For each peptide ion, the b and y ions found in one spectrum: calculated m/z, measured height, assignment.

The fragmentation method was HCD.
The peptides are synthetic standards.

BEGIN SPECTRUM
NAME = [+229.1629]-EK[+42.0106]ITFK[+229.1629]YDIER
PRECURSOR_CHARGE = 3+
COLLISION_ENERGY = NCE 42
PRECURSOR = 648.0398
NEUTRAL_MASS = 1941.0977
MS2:
175.12 100.0 (y1)
265.16 2.0 (b2 2+)
304.16 9.0 (y2)
359.21 26.0 (b1)
372.23 3.0 (b4 2+)
417.25 65.0 (y3)
526.80 2.0 (y6 2+)
529.32 43.0 (b2)
532.27 7.0 (y4)
600.33 2.0 (y7 2+)
624.39 9.0 (b6 2+)
642.40 18.0 (b3)
650.86 5.0 (y8 2+)
695.34 7.0 (y5)
705.92 3.0 (b7 2+)
707.40 2.0 (y9 2+)
743.45 12.0 (b4)
763.44 30.0 (b8 2+)
792.45 4.0 (y10 2+)
819.98 2.0 (b9 2+)
890.52 4.0 (b5)
1052.59 2.0 (y6)
1199.66 2.0 (y7)
1300.71 3.0 (y8)
END SPECTRUM

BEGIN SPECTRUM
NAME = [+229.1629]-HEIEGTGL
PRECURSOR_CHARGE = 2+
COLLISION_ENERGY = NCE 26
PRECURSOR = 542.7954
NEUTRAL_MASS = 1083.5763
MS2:
132.10 19.8 (y1)
189.12 67.0 (y2)
290.17 19.8 (y3)
347.19 12.1 (y4)
367.23 18.7 (b1)
369.70 47.2 (b4 2+)
398.21 71.4 (b5 2+)
448.74 47.2 (b6 2+)
476.24 7.7 (y5)
477.25 74.7 (b7 2+)
496.27 43.9 (b2)
609.36 87.9 (b3)
738.40 100.0 (b4)
795.42 59.3 (b5)
896.47 59.3 (b6)
953.49 34.1 (b7)
END SPECTRUM

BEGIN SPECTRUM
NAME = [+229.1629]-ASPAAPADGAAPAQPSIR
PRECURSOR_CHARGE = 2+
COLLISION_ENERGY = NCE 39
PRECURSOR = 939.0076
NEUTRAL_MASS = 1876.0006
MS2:
175.12 28.0 (y1)
288.20 5.0 (y2)
301.21 85.0 (b1)
375.24 2.0 (y3)
388.24 96.0 (b2)
472.29 31.0 (y4)
485.29 4.0 (b3)
556.33 64.0 (b4)
625.83 2.0 (y13 2+)
627.37 62.0 (b5)
671.38 2.0 (y6)
724.42 1.0 (b6)
768.44 28.0 (y7)
795.46 3.0 (b7)
839.47 10.0 (y8)
910.48 21.0 (b8)
967.53 100.0 (y10)
1038.54 8.0 (b10)
1082.56 8.0 (y11)
1109.58 12.0 (b11)
1153.60 5.0 (y12)
1250.65 47.0 (y13)
1277.67 2.0 (b13)
1321.69 10.0 (y14)
1392.72 5.0 (y15)
1405.73 2.0 (b14)
1489.78 19.0 (y16)
1576.81 6.0 (y17)
1702.90 1.0 (b17)
END SPECTRUM

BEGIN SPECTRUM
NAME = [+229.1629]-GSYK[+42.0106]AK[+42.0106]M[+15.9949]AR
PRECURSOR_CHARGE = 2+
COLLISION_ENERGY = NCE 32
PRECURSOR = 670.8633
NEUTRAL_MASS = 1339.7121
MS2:
175.12 100.0 (y1)
246.16 40.0 (y2)
287.19 44.0 (b1)
354.20 10.0 (b4 2+)
374.22 42.0 (b2)
393.19 6.0 (y3)
474.77 49.0 (b6 2+)
537.29 32.0 (b3)
548.29 18.0 (b7 2+)
563.30 5.0 (y4)
634.33 11.0 (y5)
707.39 64.0 (b4)
778.43 55.0 (b5)
804.44 9.0 (y6)
948.54 47.0 (b6)
967.50 6.0 (y7)
1054.54 6.0 (y8)
1095.57 10.0 (b7)
1166.61 9.0 (b8)
END SPECTRUM

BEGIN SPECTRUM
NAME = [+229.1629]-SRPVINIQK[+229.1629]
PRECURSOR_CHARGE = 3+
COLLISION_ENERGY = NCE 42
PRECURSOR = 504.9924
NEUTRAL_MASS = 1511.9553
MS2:
237.16 6.0 (b2 2+)
285.68 3.0 (b3 2+)
317.20 3.0 (b1)
335.22 19.0 (b4 2+)
376.28 66.0 (y1)
391.76 13.0 (b5 2+)
448.78 39.0 (b6 2+)
473.30 3.0 (b2)
504.33 46.0 (y2)
505.32 100.0 (b7 2+)
569.35 2.0 (b8 2+)
570.36 4.0 (b3)
617.42 17.0 (y3)
669.42 19.0 (b4)
731.46 16.0 (y4)
782.51 7.0 (b5)
844.55 4.0 (y5)
896.55 13.0 (b6)
END SPECTRUM

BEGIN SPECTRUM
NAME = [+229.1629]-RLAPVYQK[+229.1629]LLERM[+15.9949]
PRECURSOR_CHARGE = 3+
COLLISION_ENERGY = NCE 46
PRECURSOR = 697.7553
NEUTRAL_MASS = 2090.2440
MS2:
166.05 8.0 (y1)
193.64 17.0 (b1 2+)
250.18 10.0 (b2 2+)
285.70 9.0 (b3 2+)
322.15 7.0 (y2)
334.23 31.0 (b4 2+)
383.76 17.0 (b5 2+)
386.27 100.0 (b1)
465.29 13.0 (b6 2+)
499.36 20.0 (b2)
529.32 35.0 (b7 2+)
570.39 18.0 (b3)
707.95 54.0 (b8 2+)
764.49 29.0 (b9 2+)
766.51 14.0 (b5)
885.56 26.0 (b11 2+)
929.58 20.0 (b6)
1057.64 24.0 (b7)
END SPECTRUM

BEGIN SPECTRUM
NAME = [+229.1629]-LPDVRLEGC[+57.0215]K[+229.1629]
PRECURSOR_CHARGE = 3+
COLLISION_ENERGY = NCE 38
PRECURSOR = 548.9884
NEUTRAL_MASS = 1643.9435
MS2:
343.25 19.0 (b1)
376.28 4.0 (y1)
405.76 2.0 (b5 2+)
496.28 1.0 (y6 2+)
526.82 2.0 (b7 2+)
536.31 2.0 (y2)
545.82 100.0 (y7 2+)
555.33 45.0 (b3)
593.33 8.0 (y3)
651.86 6.0 (y9 2+)
654.40 1.0 (b4)
722.37 3.0 (y4)
835.45 3.0 (y5)
END SPECTRUM

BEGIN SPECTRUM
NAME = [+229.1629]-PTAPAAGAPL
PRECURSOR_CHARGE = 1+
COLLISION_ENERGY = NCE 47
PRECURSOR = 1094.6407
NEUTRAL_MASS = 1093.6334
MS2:
229.15 21.0 (y2)
327.22 10.0 (b1)
428.27 100.0 (b2)
499.31 44.0 (b3)
596.36 7.0 (b4)
667.40 12.0 (b5)
738.43 4.0 (b6)
795.46 1.0 (b7)
END SPECTRUM

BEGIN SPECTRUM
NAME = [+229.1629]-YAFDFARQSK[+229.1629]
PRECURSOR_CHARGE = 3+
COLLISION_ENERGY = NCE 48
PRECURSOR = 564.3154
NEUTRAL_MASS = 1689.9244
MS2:
232.16 2.0 (y2 2+)
374.24 3.0 (y4 2+)
376.28 54.0 (y1)
393.23 90.0 (b1)
409.76 3.0 (y5 2+)
463.31 58.0 (y2)
464.27 72.0 (b2)
483.29 24.0 (y6 2+)
550.79 2.0 (b7 2+)
591.37 27.0 (y3)
611.34 24.0 (b3)
614.34 2.0 (y8 2+)
649.86 1.0 (y9 2+)
726.37 100.0 (b4)
873.43 10.0 (b5)
944.47 8.0 (b6)
965.57 2.0 (y6)
END SPECTRUM

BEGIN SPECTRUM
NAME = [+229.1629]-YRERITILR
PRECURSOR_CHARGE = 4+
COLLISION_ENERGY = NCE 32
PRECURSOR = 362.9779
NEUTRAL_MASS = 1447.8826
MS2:
144.61 1.0 (y2 2+)
175.12 62.0 (y1)
275.17 12.0 (b2 2+)
278.83 18.0 (b4 3+)
288.20 100.0 (y2)
339.69 8.0 (b3 2+)
350.21 11.0 (b6 3+)
352.89 4.0 (y8 3+)
386.26 9.0 (y6 2+)
387.90 5.0 (b7 3+)
393.23 7.0 (b1)
401.29 50.0 (y3)
417.74 13.0 (b4 2+)
450.78 16.0 (y7 2+)
502.33 36.0 (y4)
524.81 9.0 (b6 2+)
581.35 4.0 (b7 2+)
615.42 16.0 (y5)
678.38 6.0 (b3)
END SPECTRUM

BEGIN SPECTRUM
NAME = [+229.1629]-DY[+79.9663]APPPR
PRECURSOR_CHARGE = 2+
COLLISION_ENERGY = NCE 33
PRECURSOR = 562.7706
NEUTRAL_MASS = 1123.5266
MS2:
175.12 61.0 (y1)
272.17 24.0 (y2)
345.20 29.0 (b1)
369.22 24.0 (y3)
466.28 51.0 (y4)
537.31 11.0 (y5)
588.23 17.0 (b2)
659.26 100.0 (b3)
756.32 45.0 (b4)
780.34 28.0 (y6)
853.37 8.0 (b5)
END SPECTRUM

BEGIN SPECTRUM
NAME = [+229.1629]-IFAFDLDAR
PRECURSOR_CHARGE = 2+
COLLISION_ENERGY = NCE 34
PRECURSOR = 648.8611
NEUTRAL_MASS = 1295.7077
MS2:
175.12 8.0 (y1)
246.16 100.0 (y2)
343.25 15.0 (b1)
361.18 1.0 (y3)
474.27 13.0 (y4)
490.32 6.0 (b2)
561.36 6.0 (b3)
708.43 3.0 (b4)
736.36 1.0 (y6)
807.40 2.0 (y7)
823.46 13.0 (b5)
936.54 2.0 (b6)
954.47 6.0 (y8)
1051.57 20.0 (b7)
1122.60 1.0 (b8)
END SPECTRUM